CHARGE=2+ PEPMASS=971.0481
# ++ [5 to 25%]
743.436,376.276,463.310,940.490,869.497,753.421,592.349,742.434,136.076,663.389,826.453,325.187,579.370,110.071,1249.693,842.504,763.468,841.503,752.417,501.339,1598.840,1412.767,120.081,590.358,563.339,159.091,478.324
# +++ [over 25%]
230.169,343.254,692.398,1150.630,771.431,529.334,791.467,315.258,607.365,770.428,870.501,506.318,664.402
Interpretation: [TMT6plex]-LWYVPINYAESK[TMT6plex] [99%]
Modifications: a TMT 6/10/11-plex tag on the N-terminus and a TMT 6/10/11-plex tag on K12
Calculated mass: 1940.0813 Da
Precursor mass error: +0.2 ppm
Share of listed intensity explained: 71%
Bonds covered: 10 of 11
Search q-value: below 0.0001
Protein: Aminopeptidase (CG5839, Q8MRN5)
Residues: 545-556
Neutral mass: 1940.082 Da
Annotated peaks: 136.076 is imm. Y | 159.091 is imm. W | 230.169 is intact tag | 315.258 is a1 | 325.187 is internal PIN | 343.254 is b1 | 376.276 is y1 | 463.310 is y2 | 501.339 is a2 | 529.334 is b2 | 592.349 is y3 | 663.389 is y4 | 664.402 is a3 | 692.398 is b3 | 763.468 is a4 | 791.467 is b4 | 826.453 is y5 | 870.501 is b5-H2O | 940.490 is y6 | 1150.630 is y8 | 1249.693 is y9 | 1412.767 is y10 | 1598.840 is y11

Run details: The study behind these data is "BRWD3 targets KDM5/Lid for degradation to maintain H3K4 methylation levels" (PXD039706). The origin of the sample is Drosophila melanogaster. Sample conditions: material: embryos; time: 18-24 h after egg laying; extract: anti-HA immunoprecipitation; mixed conditions: BRWD3-HA IP and Oregon-R control IP, 3 replicates each. The peptides result from digestion with trypsin. Fragmentation by HCD; spectra measured on Orbitrap Fusion.